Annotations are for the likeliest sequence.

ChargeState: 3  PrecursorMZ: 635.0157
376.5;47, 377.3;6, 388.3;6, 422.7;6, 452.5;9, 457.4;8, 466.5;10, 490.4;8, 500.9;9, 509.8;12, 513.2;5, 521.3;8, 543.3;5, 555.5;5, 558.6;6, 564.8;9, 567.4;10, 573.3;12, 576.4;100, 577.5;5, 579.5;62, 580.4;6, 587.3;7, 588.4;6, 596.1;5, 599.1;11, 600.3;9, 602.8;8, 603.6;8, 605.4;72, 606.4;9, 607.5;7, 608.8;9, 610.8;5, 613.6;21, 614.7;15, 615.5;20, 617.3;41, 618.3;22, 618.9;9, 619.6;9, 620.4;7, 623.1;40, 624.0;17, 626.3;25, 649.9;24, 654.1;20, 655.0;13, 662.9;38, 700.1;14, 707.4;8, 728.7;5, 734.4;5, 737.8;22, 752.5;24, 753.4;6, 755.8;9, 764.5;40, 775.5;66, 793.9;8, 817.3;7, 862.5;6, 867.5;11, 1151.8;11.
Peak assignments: 376.5 is y1; 490.4 is y2; 605.4 is y3; 752.5 is y4; 867.5 is y5; 521.3 is y7++; 564.8 is y8++; 662.9 is y10++; 466.5 is b2; 579.5 is b3; 775.5 is b5; 388.3 is b5++; 862.5 is b6; 1151.8 is b9; 576.4 is b9++; 649.9 is b10++; 707.4 is b11++; 764.5 is b12++; 587.3 is y3-H2O; 734.4 is y4-H2O; 654.1 is y10-H2O++; 567.4 is b9-H2O++; 377.3 is y1 isotope; 580.4 is b3 isotope; 606.4 is y3 isotope; 753.4 is y4 isotope
Best candidate: [+229.1629]-HVIPVSSSDFN[+0.9840]NK[+229.1629]
Match confidence: likely, 70%
Also possible: [+229.1629]-HVIPVSSSDFNN[+0.9840]K[+229.1629] [unlikely, 25%]
The fragments leave the site open.
Protein's organism: Homo sapiens

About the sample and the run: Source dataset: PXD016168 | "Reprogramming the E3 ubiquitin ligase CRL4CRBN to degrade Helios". Derived from Homo sapiens. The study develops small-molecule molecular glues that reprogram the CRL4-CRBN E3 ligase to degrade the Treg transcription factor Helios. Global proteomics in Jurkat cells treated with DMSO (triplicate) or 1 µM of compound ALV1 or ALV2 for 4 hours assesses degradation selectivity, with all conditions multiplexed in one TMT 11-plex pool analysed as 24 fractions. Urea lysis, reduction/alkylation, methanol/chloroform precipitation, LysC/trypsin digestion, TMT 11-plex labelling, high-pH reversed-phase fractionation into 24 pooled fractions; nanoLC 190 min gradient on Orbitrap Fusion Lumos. The sample: run type: fraction series; strain: Jurkat; material: cells; health: T-cell acute lymphoblastic leukemia cell line; time: 4 hours; tmt channels: vehicle (DMSO) x3, ALV1 1 µM, ALV2 1 µM; fraction: 22. The peptides come from proteins digested with trypsin. Fragmentation was carried out by CID, with Orbitrap Fusion Lumos as the instrument. Low-resolution MS/MS; allow 0.5 m/z on fragment masses.